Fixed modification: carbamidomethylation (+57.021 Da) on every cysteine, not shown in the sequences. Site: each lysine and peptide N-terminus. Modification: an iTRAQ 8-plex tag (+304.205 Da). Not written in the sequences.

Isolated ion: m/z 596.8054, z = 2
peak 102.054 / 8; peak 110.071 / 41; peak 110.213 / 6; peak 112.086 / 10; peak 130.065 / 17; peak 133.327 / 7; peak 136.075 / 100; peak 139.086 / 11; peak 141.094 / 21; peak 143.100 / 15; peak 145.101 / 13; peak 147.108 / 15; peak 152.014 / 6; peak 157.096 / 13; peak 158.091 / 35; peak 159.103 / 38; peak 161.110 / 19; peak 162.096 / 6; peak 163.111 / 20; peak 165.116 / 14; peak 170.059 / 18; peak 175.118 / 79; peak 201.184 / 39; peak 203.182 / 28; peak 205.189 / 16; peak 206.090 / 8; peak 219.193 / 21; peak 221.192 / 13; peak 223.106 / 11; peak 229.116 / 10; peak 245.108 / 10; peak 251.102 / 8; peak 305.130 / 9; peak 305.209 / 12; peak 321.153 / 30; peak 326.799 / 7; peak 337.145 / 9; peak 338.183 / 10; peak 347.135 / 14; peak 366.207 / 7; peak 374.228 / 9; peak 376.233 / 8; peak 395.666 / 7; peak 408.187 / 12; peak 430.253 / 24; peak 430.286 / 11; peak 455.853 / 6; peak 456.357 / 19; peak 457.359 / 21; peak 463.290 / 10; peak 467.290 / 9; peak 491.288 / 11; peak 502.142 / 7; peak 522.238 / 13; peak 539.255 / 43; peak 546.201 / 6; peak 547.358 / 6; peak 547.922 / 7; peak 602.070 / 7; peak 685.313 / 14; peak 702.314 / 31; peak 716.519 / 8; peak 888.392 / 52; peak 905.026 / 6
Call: WYGGSYR
Posterior probability: 85%
Error: -1.4 ppm | Intensity explained: 34% | Cleavages seen: 4 of 6 | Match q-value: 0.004 | Source protein: 40S ribosomal protein S19 (PTTT1_LOCUS40327, A0A8J9X714) | Observed mass: 1191.596 Da | Residues whose order the peaks leave open: G3-S5
Peak labels: y1 (175.118) | y2 (338.183) | y5 (539.255) | y6 (702.314) | b1 (491.288) | y1-NH3 (158.091) | y2-NH3 (321.153) | y3-NH3 (408.187) | a1 (463.290) | imm. R-NH3 (112.086) | imm. Y (136.075) | tag ion (305.209)

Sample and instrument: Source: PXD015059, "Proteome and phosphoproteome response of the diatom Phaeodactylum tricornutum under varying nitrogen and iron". Sample: Phaeodactylum tricornutum. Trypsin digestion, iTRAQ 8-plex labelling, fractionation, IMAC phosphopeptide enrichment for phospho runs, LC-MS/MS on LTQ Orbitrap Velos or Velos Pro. Sample details: material: cells. The digest was prepared with trypsin. MS used: LTQ Orbitrap Velos.